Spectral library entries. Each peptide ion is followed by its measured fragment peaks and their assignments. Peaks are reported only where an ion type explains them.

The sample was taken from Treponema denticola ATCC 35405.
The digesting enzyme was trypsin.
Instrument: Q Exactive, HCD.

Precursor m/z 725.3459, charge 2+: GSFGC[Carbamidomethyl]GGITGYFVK
120.081	100 Imm-F
127.050	2 b2-H2O
129.102	11 y1-H2O
130.087	10 y1-NH3
133.043	11 Imm-C(cam)
136.076	12 Imm-Y
147.113	15 y1
177.103	2 internal-FG-CO
190.065	2 internal-GC[Carbamidomethyl]-CO
205.098	5 internal-FG
218.060	6 internal-GC[Carbamidomethyl]
221.093	2 internal-GY
228.172	2 y2-H2O
246.181	9 y2
274.119	14 b3-H2O
275.082	8 internal-GC[Carbamidomethyl]G
311.140	2 internal-YF
322.140	8 internal-TGY
331.142	3 b4-H2O
349.153	3 b4
368.159	5 internal-GYF
393.250	11 y3
469.209	5 internal-TGYF
556.316	4 y4
613.336	9 y5
714.383	13 y6
827.474	2 y7
884.486	6 y8
941.509	12 y9
1101.536	3 y10
1158.558	7 y11
Match probability: 99%

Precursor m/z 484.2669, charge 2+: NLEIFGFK
120.081	65 Imm-F
129.102	40 y1-H2O
130.086	25 y1-NH3
147.113	46 y1
177.103	8 internal-FG-CO
200.139	100 a2
205.097	12 internal-FG
211.108	17 b2-NH3
215.139	25 internal-LE-CO
225.123	2 internal-LE-H2O
228.135	14 b2
233.165	8 internal-IF-CO
243.134	15 internal-LE
261.160	6 internal-IF
276.171	6 y2-H2O
294.181	28 y2
318.181	10 internal-IFG
340.150	4 b3-NH3
351.203	44 y3
352.165	4 internal-FGF
357.176	5 b3
372.193	10 internal-EIF-H2O
390.201	2 internal-EIF
447.227	6 internal-EIFG
498.272	55 y4
611.355	18 y5
722.387	12 y6-H2O
740.399	22 y6
853.490	2 y7
Match probability: 99%

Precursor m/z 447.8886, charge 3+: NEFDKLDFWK
120.081	100 Imm-F
129.102	98 y1-H2O
130.086	38 y1-NH3
147.113	43 y1
159.092	57 Imm-W
216.098	12 a2
226.085	7 b2-H2O
316.166	6 y2-NH3
333.193	25 y2
357.213	6 internal-DKL
376.187	6 internal-LDF
472.239	6 internal-DKLD
480.261	20 y3
595.288	21 y4
708.373	22 y5
Match probability: 99%